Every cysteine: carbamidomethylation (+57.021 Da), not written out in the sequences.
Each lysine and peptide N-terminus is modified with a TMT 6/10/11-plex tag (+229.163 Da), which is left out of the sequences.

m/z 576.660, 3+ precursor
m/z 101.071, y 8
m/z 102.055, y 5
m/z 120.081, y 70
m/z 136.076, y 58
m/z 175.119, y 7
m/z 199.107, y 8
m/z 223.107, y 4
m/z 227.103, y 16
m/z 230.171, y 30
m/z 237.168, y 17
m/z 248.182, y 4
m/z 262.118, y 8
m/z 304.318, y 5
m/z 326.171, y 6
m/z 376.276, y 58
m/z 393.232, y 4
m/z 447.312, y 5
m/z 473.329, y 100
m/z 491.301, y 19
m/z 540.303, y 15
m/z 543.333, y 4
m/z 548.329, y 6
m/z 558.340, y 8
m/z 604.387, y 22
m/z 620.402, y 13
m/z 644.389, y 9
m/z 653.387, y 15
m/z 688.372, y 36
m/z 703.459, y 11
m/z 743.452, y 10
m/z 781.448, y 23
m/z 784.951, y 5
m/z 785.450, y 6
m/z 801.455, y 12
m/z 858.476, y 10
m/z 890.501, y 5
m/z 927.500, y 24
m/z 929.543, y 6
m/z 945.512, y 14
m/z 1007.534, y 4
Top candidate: TEN[Deamidated]LLGSYFPK
Reliability: 0.95
Formula: C75[13C]8H128N14[15N]2O23 | Monoisotopic mass: 1726.9547 Da | Intensity explained: 61% | From protein: Proteasome activator complex subunit 1 (Psme1, Q63797) | Species: Rattus norvegicus
Annotated peaks: 376.276 [y1+] | 473.329 [y2+] | 237.168 [y2++] | 620.402 [y3+] | 688.372 [b4+] | 801.455 [b5+] | 858.476 [b6+] | 945.512 [b7+] | 102.055 [immonium E] | 120.081 [immonium F] | 136.076 [immonium Y] | 230.171 [cleaved tag]

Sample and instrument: Sample origin: Rattus norvegicus. Conditions of this sample: material: adenohypophysis; multiplexed conditions: negative control and GnRH (gonadorelin) treated. Peptides were produced with trypsin as the protease. How were the spectra acquired? On Q Exactive HF, using HCD.